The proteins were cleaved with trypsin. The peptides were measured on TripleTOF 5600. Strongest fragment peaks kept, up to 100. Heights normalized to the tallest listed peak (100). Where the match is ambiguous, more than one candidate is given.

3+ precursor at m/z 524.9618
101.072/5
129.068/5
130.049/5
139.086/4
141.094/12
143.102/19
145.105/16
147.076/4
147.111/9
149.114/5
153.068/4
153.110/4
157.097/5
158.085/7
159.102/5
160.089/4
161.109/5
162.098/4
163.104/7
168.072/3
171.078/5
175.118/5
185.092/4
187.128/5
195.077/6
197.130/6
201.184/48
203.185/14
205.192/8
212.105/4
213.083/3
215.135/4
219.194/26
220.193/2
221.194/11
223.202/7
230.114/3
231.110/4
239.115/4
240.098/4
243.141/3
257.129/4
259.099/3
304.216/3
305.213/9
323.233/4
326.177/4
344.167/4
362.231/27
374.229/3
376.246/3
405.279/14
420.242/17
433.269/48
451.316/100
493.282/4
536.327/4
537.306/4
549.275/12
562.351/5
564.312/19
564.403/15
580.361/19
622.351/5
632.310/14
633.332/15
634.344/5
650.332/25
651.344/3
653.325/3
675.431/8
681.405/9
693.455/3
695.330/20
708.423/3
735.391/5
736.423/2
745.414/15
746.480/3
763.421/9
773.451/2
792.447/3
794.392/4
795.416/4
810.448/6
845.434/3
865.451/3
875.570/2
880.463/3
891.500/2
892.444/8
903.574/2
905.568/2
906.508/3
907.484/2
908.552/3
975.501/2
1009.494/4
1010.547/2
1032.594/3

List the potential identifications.
(itraq8)-DETLETEK(itraq8) (90%)

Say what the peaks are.
305.213 [cleaved tag], 420.242 [b1], 451.316 [y1], 549.275 [b2], 562.351 [y2-H2O], 580.361 [y2], 632.310 [b3-H2O], 650.332 [b3], 681.405 [y3], 745.414 [b4-H2O], 763.421 [b4], 792.447 [y4-H2O], 810.448 [y4], 892.444 [b5], 906.508 [y5-NH3], 975.501 [b6-H2O]

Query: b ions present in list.
b1, b2, b3, b4 and b5.